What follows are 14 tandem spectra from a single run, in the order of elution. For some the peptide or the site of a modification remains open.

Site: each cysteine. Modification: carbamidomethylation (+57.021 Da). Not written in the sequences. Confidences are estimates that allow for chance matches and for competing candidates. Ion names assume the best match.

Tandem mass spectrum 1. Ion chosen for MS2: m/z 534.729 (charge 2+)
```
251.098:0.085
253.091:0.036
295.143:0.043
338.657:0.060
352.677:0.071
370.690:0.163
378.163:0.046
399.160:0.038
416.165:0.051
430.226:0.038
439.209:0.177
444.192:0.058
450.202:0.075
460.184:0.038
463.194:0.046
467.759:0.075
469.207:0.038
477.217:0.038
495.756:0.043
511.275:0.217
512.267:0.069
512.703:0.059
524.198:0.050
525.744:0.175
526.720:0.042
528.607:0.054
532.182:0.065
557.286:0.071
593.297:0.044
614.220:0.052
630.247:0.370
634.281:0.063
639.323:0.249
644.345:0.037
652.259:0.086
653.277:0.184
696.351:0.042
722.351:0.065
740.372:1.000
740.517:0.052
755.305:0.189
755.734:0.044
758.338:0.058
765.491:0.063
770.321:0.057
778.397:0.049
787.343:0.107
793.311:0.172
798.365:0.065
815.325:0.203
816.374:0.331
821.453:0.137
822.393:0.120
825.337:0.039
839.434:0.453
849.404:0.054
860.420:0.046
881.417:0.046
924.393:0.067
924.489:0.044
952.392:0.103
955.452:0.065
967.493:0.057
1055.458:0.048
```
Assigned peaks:
439.209 y3
816.374 y6
477.217 y7^2+
253.091 b2
630.247 b5
793.311 b6
798.365 y6-H2O
Peptide: DHYVDYEK - weak
Precursor neutral mass: 1067.443 Da

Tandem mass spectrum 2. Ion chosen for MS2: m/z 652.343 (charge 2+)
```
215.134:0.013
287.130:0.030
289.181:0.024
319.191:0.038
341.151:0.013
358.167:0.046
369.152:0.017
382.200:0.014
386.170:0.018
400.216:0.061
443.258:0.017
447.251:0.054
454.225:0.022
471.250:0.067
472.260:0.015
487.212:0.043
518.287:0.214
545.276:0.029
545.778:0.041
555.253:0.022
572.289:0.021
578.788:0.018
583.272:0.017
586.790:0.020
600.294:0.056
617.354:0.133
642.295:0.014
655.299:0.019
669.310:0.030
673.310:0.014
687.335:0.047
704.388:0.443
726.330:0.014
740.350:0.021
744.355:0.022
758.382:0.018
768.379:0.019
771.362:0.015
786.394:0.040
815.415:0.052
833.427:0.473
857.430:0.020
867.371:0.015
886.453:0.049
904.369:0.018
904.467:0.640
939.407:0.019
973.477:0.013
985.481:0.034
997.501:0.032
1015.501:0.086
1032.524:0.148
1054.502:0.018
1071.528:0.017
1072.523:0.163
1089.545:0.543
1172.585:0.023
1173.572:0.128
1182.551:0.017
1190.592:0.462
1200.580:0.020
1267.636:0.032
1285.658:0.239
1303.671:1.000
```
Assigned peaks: nothing assigned
Peptide: unassigned
Precursor neutral mass: 1302.671 Da

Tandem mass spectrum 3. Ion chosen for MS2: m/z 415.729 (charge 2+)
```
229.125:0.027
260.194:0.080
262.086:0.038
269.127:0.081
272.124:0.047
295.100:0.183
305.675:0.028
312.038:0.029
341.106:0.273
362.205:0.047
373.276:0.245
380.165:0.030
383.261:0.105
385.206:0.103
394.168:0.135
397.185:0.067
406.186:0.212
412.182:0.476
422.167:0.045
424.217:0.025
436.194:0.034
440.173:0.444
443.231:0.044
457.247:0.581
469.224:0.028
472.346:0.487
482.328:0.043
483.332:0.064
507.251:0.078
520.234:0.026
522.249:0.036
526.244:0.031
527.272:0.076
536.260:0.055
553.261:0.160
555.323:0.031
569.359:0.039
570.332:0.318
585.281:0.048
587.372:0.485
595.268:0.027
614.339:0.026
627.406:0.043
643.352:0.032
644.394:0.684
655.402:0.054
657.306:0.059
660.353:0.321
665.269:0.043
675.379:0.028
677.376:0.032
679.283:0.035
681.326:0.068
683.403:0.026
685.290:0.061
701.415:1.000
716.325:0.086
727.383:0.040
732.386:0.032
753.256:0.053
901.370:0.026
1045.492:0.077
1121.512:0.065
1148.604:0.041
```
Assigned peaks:
260.194 y2
373.276 y3
472.346 y4
587.372 y5
644.394 y6
701.415 y7
569.359 y5-H2O
683.403 y7-H2O
341.106 b4-H2O
440.173 b5-H2O
553.261 b6-H2O
272.124 int(GDV)
385.206 int(GDVL)
Peptide: EGGDVLIK - very strong
Mods: none; Explained intensity: 49%; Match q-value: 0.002; Precursor neutral mass: 829.443 Da

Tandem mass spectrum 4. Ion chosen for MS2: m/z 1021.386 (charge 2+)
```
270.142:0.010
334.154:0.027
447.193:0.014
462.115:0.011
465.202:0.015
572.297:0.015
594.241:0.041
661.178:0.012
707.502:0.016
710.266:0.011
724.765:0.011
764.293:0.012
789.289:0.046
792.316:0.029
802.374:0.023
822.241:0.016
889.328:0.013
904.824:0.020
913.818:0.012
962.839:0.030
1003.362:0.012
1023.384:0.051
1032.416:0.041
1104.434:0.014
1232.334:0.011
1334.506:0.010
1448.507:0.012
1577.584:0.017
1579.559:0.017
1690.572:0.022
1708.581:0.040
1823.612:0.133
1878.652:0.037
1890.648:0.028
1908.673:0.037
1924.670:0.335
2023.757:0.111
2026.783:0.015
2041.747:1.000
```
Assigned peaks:
334.154 y3
465.202 y4
594.241 y5
572.297 b5
1032.416 b9
1448.507 b13
724.765 b13^2+
1577.584 b14
789.289 b14^2+
1708.581 b15
1823.612 b16
1924.670 b17
962.839 b17^2+
447.193 y4-H2O
1690.572 b15-H2O
2041.747 precursor
Peptide: KTVENDDDDADDDEMDTV - strong
Mods: none; Explained intensity: 77%; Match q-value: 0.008; Precursor neutral mass: 2040.757 Da

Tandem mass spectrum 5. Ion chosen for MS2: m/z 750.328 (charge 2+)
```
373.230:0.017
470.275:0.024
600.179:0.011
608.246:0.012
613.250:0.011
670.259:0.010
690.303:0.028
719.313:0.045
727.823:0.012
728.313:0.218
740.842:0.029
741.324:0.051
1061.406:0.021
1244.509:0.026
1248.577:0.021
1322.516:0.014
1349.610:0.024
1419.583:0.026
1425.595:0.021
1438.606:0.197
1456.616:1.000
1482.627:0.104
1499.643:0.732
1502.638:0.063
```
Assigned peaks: nothing assigned
Peptide: no peptide assigned
Precursor neutral mass: 1498.641 Da

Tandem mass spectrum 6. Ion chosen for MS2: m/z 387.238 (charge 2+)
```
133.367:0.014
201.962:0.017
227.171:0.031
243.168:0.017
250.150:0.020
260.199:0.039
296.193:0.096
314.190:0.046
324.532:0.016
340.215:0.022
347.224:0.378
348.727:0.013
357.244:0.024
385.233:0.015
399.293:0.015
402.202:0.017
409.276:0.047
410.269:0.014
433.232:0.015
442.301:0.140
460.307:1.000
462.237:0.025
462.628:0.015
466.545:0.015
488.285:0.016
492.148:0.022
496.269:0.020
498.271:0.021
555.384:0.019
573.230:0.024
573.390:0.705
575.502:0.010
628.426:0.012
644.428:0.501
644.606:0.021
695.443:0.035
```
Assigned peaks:
347.224 y3
460.307 y4
573.390 y5
644.428 y6
243.168 y2-NH3
442.301 y4-H2O
555.384 y5-H2O
496.269 b5-H2O
227.171 int(IL)
Peptide: EAILSLK - strong
Mods: none; Explained intensity: 81%; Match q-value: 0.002; Precursor neutral mass: 772.461 Da

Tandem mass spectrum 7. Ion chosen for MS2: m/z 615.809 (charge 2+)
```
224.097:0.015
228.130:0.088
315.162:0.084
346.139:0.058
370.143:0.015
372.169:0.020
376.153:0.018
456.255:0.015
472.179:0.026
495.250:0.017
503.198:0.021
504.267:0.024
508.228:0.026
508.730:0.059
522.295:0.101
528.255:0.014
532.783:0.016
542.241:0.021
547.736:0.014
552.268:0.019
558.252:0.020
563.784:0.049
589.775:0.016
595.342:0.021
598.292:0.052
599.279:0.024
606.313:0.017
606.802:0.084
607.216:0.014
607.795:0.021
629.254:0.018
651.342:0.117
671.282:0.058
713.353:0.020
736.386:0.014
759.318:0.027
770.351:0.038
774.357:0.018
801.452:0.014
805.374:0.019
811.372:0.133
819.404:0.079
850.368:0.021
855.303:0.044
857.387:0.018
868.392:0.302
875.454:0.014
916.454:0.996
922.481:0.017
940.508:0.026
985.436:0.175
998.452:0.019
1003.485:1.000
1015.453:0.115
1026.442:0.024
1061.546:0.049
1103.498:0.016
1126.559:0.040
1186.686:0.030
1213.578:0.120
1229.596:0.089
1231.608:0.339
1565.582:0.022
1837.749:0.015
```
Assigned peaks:
504.267 y4
819.404 y7
916.454 y8
1003.485 y9
228.130 b2
315.162 b3
985.436 b9
606.802 precursor-H2O^2+
542.241 int(PSDIE)
671.282 int(PSDIEE)
Peptide: NLSPSDIEEVK - moderate
Precursor neutral mass: 1229.603 Da

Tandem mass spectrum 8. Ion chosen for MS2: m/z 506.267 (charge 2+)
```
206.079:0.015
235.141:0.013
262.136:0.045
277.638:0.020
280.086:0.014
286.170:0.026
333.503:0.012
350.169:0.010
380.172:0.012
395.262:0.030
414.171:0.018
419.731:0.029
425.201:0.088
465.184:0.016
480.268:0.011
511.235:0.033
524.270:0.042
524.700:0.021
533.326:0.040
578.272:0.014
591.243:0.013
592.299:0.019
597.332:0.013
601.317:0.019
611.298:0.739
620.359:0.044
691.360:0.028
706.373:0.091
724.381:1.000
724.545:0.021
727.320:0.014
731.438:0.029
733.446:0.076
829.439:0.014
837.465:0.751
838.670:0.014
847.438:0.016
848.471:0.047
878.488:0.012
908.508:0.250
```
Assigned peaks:
533.326 y5
620.359 y6
733.446 y7
848.471 y8
592.299 b5
Peptide: YDLSLTATK - strong
Mods: none; Explained intensity: 6%; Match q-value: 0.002; Precursor neutral mass: 1010.519 Da

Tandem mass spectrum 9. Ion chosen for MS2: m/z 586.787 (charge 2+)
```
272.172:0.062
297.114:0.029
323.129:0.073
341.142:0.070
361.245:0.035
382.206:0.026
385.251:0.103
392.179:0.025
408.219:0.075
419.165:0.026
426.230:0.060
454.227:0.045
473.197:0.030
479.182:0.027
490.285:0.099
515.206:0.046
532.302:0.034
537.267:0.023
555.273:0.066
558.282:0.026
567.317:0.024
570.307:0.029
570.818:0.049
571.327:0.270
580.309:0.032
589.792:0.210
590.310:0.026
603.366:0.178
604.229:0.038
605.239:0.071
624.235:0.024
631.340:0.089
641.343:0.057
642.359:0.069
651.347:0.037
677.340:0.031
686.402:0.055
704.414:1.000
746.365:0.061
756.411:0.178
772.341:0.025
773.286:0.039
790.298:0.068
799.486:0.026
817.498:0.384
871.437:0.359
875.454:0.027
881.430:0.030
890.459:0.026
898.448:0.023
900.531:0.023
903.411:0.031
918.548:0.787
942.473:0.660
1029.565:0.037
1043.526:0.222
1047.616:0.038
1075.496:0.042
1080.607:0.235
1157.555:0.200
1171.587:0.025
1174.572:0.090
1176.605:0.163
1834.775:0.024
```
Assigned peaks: nothing assigned
Peptide: unidentified
Precursor neutral mass: 1171.559 Da

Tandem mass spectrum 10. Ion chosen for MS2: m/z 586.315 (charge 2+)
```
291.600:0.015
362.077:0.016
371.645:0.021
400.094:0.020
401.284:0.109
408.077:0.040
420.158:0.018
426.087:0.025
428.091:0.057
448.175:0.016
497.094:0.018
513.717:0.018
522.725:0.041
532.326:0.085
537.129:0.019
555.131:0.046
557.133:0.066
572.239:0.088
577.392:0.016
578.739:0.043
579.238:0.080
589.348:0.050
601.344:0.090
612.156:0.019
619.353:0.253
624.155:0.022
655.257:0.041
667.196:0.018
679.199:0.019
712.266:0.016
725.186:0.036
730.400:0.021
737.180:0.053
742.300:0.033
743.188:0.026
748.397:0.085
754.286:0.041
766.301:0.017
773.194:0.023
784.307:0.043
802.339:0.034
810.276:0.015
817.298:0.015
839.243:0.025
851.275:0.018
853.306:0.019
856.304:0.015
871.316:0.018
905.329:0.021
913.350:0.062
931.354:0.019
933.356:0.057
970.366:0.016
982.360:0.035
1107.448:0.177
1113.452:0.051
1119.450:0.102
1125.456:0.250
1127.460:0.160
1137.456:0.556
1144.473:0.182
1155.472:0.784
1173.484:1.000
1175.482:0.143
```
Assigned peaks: nothing assigned
Peptide: none found
Precursor neutral mass: 1170.615 Da

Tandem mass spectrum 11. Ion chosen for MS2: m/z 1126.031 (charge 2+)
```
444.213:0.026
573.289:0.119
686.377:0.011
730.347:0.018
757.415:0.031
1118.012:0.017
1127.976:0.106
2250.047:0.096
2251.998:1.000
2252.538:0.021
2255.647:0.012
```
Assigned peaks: nothing assigned
Peptide: no confident match
Precursor neutral mass: 2250.047 Da

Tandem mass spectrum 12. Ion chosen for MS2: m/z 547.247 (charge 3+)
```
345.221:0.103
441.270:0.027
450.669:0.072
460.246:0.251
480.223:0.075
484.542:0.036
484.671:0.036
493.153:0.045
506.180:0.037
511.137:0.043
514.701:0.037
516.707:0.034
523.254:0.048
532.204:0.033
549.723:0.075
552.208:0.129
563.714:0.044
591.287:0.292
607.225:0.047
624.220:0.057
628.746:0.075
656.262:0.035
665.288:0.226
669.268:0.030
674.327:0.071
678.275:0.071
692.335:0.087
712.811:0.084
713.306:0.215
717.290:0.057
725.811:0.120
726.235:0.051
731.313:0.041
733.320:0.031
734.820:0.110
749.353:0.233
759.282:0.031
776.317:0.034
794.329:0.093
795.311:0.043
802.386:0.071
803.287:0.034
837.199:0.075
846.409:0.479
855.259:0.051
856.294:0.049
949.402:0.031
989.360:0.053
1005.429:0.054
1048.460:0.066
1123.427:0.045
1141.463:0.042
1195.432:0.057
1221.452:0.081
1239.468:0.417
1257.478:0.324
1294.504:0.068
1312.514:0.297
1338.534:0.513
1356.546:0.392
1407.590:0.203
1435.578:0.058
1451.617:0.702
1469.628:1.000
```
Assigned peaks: nothing assigned
Peptide: no confident match
Precursor neutral mass: 1638.719 Da

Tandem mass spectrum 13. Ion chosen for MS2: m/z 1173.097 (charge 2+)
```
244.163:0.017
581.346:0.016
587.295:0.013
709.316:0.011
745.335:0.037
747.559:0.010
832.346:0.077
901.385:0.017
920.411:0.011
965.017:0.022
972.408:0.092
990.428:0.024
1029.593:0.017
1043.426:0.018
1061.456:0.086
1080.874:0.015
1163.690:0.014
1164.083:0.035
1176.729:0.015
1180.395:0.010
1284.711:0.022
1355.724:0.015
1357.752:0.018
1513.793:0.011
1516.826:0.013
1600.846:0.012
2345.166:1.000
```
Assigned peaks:
244.163 y2
1029.593 y11
1284.711 y14
1355.724 y15
1513.793 y17
1600.846 y18
965.017 y21^2+
745.335 b7
990.428 b10
1061.456 b11
901.385 b9-H2O
972.408 b10-H2O
1164.083 precursor-H2O^2+
2345.166 precursor
Peptide: DDSVNTLSSAAPASTTAALAASVPK - strong
Mods: none; Explained intensity: 85%; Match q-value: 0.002; Precursor neutral mass: 2344.179 Da

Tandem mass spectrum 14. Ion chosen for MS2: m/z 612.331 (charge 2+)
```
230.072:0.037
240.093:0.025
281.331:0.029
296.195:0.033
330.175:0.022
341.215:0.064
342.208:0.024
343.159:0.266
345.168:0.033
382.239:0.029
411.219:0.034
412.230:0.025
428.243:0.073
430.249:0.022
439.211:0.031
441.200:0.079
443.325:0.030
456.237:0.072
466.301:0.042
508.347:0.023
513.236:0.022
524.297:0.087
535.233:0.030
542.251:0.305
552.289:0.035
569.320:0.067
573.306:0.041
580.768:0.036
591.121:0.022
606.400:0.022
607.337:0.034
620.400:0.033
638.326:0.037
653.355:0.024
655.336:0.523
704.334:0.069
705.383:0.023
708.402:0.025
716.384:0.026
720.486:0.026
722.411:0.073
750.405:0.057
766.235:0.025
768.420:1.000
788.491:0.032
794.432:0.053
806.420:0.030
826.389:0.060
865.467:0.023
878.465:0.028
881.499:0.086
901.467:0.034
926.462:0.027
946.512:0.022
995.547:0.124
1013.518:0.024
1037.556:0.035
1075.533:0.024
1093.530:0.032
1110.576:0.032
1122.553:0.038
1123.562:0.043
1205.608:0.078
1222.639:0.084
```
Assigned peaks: nothing assigned
Peptide: unidentified
Precursor neutral mass: 1222.647 Da

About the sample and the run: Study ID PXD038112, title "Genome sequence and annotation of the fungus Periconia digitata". Sample: Periconia digitata. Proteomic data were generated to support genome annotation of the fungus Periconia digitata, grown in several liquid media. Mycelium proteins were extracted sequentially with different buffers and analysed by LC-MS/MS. The sample: strain: Y3 (CNCM I-4278); material: mycelium. Digestion: trypsin. Instrument used: timsTOF Pro.